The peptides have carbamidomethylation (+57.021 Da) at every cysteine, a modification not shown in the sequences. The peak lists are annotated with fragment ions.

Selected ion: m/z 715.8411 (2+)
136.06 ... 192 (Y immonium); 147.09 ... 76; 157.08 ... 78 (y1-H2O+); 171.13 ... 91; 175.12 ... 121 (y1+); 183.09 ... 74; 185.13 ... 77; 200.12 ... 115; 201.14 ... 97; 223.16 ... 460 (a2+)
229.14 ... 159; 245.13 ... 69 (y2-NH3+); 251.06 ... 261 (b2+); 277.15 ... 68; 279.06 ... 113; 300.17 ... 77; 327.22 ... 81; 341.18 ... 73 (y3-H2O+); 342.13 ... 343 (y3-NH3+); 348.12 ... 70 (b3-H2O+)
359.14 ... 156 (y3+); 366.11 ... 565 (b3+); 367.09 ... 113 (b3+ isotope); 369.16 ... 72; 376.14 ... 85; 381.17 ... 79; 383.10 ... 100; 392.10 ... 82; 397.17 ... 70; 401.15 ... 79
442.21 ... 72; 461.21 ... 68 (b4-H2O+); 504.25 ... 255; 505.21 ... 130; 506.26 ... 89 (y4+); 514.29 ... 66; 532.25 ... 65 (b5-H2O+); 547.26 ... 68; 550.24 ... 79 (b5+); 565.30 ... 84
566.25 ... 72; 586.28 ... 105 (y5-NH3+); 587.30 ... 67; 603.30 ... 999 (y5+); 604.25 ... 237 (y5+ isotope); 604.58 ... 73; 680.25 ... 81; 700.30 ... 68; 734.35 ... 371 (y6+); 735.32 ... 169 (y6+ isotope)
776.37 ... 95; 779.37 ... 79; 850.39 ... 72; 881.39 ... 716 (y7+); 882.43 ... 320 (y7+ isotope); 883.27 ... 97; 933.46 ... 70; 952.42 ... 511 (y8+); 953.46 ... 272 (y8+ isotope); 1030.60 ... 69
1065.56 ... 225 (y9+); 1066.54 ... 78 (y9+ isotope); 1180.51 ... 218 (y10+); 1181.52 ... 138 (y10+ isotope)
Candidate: SYDLAFMPFPSR 99%
Elemental formula: C67H95N15O18S
Monoisotopic mass: 1429.6700 Da
Matched intensity: 70%
Measured neutral mass: 1429.668 Da
Residues the ladder does not order: S1-Y2, P10-S11

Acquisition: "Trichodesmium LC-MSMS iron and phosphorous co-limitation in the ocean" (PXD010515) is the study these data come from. This one is from Trichodesmium erythraeum IMS101. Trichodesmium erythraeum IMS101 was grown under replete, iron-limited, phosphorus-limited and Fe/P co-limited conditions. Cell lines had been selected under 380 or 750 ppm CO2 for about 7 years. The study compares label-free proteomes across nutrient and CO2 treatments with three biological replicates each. Sample details: strain: IMS101. The sample was digested using trypsin. Run on Orbitrap Fusion. Fragment masses are of low resolution, good to about 0.5 m/z.